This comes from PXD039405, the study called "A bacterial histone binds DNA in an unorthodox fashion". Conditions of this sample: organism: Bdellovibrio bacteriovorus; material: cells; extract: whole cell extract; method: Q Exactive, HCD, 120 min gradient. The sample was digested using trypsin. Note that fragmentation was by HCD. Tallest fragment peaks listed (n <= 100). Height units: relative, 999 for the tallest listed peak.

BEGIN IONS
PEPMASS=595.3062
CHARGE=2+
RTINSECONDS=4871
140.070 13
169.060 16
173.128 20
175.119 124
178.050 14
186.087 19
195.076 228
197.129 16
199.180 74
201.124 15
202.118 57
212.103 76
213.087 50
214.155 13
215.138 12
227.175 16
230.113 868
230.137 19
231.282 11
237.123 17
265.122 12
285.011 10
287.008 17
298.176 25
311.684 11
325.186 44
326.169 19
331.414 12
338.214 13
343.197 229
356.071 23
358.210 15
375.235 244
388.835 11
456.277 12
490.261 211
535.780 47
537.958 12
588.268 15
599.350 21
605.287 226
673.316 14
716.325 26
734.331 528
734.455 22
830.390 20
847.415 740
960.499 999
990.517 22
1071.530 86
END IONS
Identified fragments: y1 +R (175.119), y3 +SL (375.235), y4 +D (490.261), y5 +D (605.287), y6 +E (734.331), y7 +L (847.415), y8 +L (960.499), b2 +TQ (230.113), b3 +L (343.197), b4 +L (456.277), y3-NH3 (358.210), y6-H2O (716.325), y7-NH3 (830.390), y9-NH3 (1071.530), y9-H2O++ (535.780), b2-H2O (212.103), b2-NH3 (213.087), b3-H2O (325.186), b3-NH3 (326.169), a2 (202.118), internal SL-CO (173.128), internal LL-CO (199.180), internal SL (201.124), internal LL (227.175)
Call: TQLLEDDSLR (confident, 99%)
Formula: C49H84N14O20
Monoisotopic mass: 1188.5986 Da
Mass error: -0.7 ppm
Intensity explained: 88%
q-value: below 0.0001
Observed mass: 1188.598 Da